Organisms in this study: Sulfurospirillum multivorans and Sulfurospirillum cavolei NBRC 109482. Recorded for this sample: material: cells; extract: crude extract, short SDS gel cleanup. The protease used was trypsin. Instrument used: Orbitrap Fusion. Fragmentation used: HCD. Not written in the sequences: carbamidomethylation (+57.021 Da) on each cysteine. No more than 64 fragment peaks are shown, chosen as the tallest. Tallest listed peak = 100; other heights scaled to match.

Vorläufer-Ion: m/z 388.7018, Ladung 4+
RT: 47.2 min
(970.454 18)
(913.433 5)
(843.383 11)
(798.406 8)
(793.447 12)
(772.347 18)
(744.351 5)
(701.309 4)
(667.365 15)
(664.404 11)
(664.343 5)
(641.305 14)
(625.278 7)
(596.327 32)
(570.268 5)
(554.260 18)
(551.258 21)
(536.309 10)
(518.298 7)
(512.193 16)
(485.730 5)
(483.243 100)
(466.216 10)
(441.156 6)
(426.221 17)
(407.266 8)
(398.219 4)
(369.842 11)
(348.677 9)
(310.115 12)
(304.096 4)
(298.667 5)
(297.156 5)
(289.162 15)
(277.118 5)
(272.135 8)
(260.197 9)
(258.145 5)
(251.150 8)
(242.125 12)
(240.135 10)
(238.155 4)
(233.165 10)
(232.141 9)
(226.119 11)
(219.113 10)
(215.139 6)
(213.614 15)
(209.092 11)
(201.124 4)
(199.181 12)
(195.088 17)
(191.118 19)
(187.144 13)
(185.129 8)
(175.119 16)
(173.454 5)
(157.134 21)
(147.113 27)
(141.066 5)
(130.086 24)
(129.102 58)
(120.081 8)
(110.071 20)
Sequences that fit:
  LAFLHGDMAIGHNR (prob. 0.99)
PTMs: none
Elemental formula: C68H106N22O18S
Calculated mass: 1550.7776 Da
Error: +0.3 ppm
Intensity explained: 53%
Cleavages seen: 11 of 13
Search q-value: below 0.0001
Protein: Amidophosphoribosyltransferase (purF, A0AA86E199)
Residues: 60-73
Neutral mass: 1550.778 Da
Residues the ladder does not order: L1-A2, F3-L4
Fragment assignments: 175.119 (y1) | 289.162 (y2) | 426.221 (y3) | 213.614 (y3++) | 483.243 (y4) | 242.125 (y4++) | 596.327 (y5) | 298.667 (y5++) | 667.365 (y6) | 798.406 (y7) | 913.433 (y8) | 970.454 (y9) | 485.730 (y9++) | 554.260 (y10++) | 369.842 (y10+++) | 185.129 (b2) | 272.135 (y2-NH3) | 466.216 (y4-NH3) | 157.134 (a2) | 191.118 (AF-CO internal) | 195.088 (HG internal) | 219.113 (AF internal) | 251.150 (LH internal) | 304.096 (GDM internal) | 310.115 (HGD internal) | 398.219 (FLH internal) | 441.156 (HGDM internal) | 110.071 (H immonium) | 120.081 (F immonium)
Probably mixed in: ANKVETLEKEFIK/4 at m/z 387.97, with 147.113 (y1) | 260.197 (y2) | 407.266 (y3) | 536.309 (y4) | 664.404 (y5) | 793.447 (y6)